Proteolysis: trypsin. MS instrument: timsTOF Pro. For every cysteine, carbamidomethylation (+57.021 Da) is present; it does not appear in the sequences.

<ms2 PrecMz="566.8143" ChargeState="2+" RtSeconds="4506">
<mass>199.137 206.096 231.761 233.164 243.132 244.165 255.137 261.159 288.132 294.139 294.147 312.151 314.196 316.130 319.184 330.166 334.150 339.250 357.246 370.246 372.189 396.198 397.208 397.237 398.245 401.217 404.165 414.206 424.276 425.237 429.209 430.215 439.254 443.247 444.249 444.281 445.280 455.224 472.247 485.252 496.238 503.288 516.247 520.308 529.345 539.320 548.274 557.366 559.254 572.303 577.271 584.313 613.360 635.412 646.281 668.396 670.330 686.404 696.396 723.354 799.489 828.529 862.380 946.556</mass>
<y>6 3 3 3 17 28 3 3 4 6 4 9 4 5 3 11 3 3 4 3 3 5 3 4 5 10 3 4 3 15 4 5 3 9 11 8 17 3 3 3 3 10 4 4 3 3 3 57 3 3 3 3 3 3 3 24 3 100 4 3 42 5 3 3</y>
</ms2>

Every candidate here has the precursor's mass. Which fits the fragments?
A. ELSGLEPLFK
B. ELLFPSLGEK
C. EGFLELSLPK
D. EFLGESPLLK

C. Counting the matched b and y ions gives 2 for A, 2 for B, 7 for C and 2 for D.

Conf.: 99%
Assignments: y2 244.165; y3 357.246; y4 444.281; y5 557.366; y6 686.404; y7 799.489; y8 946.556; y6-H2O 668.396; b3-H2O 316.130; b4-H2O 429.209; int. FL-CO 233.164; int. LE 243.132; int. FL 261.159; int. ELS 330.166; int. LELS 443.247; int. FLEL 503.288